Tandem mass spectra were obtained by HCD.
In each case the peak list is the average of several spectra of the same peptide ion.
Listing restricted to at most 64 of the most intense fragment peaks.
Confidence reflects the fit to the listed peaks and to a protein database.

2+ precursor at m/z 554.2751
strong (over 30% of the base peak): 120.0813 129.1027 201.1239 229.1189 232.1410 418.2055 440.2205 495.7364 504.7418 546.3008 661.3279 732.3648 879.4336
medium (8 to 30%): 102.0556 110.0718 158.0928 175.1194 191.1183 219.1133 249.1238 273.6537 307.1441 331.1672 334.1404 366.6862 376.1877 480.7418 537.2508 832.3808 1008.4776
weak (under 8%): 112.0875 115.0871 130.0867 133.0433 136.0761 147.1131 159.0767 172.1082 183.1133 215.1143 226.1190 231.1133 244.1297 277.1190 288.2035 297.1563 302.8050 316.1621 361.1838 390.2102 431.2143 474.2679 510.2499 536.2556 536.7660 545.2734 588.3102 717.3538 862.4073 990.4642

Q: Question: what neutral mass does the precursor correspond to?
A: The calculation (m/z − 1.00728) × 2 returns 1106.536 Da.

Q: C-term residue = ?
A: R = arginine.

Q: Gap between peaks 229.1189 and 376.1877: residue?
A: The step is 147.0688; phenylalanine (F) has residue mass 147.0684 and matches it.

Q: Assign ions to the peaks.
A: 102.0556 = immonium E, 112.0875 = immonium R-NH3, 120.0813 = immonium F, 158.0928 = y1-NH3, 175.1194 = y1, 191.1183 = internal-FA-CO, 201.1239 = a2, 215.1143 = y2-NH3, 219.1133 = internal-FA, 229.1189 = b2, 232.1410 = y2, 244.1297 = internal-DK, 249.1238 = internal-EF-CO, 273.6537 = y5²⁺, 277.1190 = internal-EF, 331.1672 = y6²⁺, 334.1404 = internal-FAD, 361.1838 = y3, 366.6862 = y7²⁺, 376.1877 = b3, 418.2055 = y4, 431.2143 = y8-H2O²⁺, 440.2205 = y8²⁺, 495.7364 = y9-H2O²⁺, 504.7418 = y9²⁺, 545.2734 = precursor-H2O²⁺, 546.3008 = y5, 661.3279 = y6, 732.3648 = y7, 862.4073 = y8-NH3, 879.4336 = y8, 990.4642 = y9-H2O, 1008.4776 = y9

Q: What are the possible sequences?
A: VEFADKGEGR
Probability: 99%

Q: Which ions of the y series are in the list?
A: y1, y2, y3, y4, y5, y6, y7, y8 and y9.

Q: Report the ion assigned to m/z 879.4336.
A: m/z 879.4336 is due to y8, that is, the last 8 residues (FADKGEGR), charge 1+.

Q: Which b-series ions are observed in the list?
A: b2 and b3.